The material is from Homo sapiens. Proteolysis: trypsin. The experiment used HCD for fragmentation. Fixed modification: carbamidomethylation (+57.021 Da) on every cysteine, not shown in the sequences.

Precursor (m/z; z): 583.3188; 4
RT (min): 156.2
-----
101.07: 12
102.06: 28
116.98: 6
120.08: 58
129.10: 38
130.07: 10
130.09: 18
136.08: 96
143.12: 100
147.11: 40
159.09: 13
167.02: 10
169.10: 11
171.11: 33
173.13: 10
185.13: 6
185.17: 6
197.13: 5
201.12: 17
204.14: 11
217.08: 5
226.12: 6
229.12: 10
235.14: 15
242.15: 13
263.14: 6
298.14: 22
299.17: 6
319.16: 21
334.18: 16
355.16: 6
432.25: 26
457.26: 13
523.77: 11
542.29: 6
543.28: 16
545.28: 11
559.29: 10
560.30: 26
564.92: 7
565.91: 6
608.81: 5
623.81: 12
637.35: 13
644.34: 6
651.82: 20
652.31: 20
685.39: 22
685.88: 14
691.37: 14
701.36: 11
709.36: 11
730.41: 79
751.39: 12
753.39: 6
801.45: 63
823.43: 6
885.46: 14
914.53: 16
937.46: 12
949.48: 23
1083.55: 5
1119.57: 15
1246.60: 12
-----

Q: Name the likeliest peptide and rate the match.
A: GIYVTRVSEGGPAEIAGLQIGDK
Confidence: very strong
Competing matches: -

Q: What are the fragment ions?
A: 147.11 -> y1, 319.16 -> y3, 432.25 -> y4, 560.30 -> y5, 730.41 -> y7, 801.45 -> y8, 914.53 -> y9, 171.11 -> b2, 334.18 -> b3, 1119.57 -> b11, 608.81 -> b12++, 644.34 -> b13++, 129.10 -> y1-H2O, 130.09 -> y1-NH3, 542.29 -> y5-H2O, 543.28 -> y5-NH3, 143.12 -> a2, 169.10 -> PA internal, 173.13 -> VT-CO internal, 185.13 -> IA internal, 201.12 -> VT internal, 217.08 -> SE internal, 226.12 -> GPA internal, 235.14 -> YV-CO internal, 242.15 -> LQ internal, 263.14 -> YV internal, 298.14 -> PAE internal, 299.17 -> GLQ internal, 355.16 -> GPAE internal, 101.07 -> immonium Q, 102.06 -> immonium E, 136.08 -> immonium Y

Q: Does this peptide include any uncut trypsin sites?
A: 1, located after R6.

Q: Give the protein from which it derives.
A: Tax1-binding protein 3 (TAX1BP3, O14907), residues 54 to 76.